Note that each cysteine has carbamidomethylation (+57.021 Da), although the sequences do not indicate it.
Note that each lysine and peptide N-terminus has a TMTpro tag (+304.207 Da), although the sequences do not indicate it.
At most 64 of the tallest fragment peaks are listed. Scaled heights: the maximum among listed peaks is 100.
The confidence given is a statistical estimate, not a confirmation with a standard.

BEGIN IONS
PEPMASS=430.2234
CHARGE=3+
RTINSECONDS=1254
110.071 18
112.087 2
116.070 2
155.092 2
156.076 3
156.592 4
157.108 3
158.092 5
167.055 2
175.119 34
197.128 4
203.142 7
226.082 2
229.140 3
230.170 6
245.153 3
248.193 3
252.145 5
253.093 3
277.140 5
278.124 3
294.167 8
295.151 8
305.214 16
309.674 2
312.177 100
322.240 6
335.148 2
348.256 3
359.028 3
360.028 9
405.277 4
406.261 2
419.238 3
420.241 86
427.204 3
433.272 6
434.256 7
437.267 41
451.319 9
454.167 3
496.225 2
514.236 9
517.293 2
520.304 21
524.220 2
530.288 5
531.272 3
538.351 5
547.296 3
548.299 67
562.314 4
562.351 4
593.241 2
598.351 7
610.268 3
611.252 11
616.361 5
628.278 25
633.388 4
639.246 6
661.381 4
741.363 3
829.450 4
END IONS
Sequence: DQINSDHR
ID confidence: 99%
Other contenders: none close
Elemental formula: C46[13C]7H86N16[15N]2O19 | Share of listed intensity explained: 70% | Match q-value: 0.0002 | Protein match: Splicing factor 3A subunit 3 (Sf3a3, Q9D554) | Observed mass: 1287.648 Da | Order not shown by the fragments: none
Peak assignments: 110.071 H immonium, 112.087 R-17 immonium, 156.592 y2^2, 157.108 y1-18, 158.092 y1-17, 175.119 y1, 253.093 internal-DH, 294.167 y2-18, 295.151 y2-17, 305.214 intact tag, 312.177 y2, 420.241 b1, 427.204 y3, 454.167 internal-NSDH, 496.225 y4-18, 514.236 y4, 520.304 a2, 530.288 b2-18, 531.272 b2-17, 548.299 b2, 610.268 y5-18, 611.252 y5-17, 628.278 y5, 633.388 a3, 661.381 b3, 741.363 y6

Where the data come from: The specimen is from Mus musculus. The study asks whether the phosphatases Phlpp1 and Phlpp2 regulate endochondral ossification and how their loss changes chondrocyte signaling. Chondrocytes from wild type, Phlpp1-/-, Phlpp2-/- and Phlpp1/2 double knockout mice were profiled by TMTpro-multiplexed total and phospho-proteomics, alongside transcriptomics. The sample: material: chondrocytes; extract: total protein (unenriched); fraction: 10. The proteins were cleaved with trypsin. Instrument = Orbitrap Fusion Lumos.